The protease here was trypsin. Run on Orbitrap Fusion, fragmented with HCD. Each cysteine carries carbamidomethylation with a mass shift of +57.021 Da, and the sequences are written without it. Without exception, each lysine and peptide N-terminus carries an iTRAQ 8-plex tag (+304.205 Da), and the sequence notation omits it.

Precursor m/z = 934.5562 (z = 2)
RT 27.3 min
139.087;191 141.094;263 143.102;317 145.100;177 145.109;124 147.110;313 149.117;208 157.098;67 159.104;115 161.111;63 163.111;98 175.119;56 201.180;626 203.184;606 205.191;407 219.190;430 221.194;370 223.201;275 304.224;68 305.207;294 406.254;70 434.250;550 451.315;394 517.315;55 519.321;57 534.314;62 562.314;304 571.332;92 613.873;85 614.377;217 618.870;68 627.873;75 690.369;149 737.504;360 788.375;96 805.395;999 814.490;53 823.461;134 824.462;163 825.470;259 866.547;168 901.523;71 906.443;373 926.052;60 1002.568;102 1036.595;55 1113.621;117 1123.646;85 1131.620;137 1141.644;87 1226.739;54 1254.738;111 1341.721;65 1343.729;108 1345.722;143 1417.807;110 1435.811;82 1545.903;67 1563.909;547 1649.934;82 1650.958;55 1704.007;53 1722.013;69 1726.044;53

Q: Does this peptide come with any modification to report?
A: No reportable modification.

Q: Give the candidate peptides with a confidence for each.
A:
#1 KETSSLYK - 99%

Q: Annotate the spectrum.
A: 451.315 (y1) | 571.332 (b5++) | 614.377 (y2) | 618.870 (b6-H2O++) | 627.873 (b6++) | 737.504 (b1) | 814.490 (y4) | 866.547 (b2) | 901.523 (y5) | 926.052 (p-NH3++) | 1002.568 (y6) | 1123.646 (b5-H2O) | 1131.620 (y7) | 1141.644 (b5) | 1226.739 (a6) | 1254.738 (b6) | 1417.807 (b7)

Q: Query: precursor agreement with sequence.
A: -10.9 ppm, based on a calculated m/z of 934.5664.

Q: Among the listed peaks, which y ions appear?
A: y1, y2, y4, y5, y6 and y7.

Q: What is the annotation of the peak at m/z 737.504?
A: The peak at m/z 737.504 is the ion b1, which here means the first residue (K), charge 1+.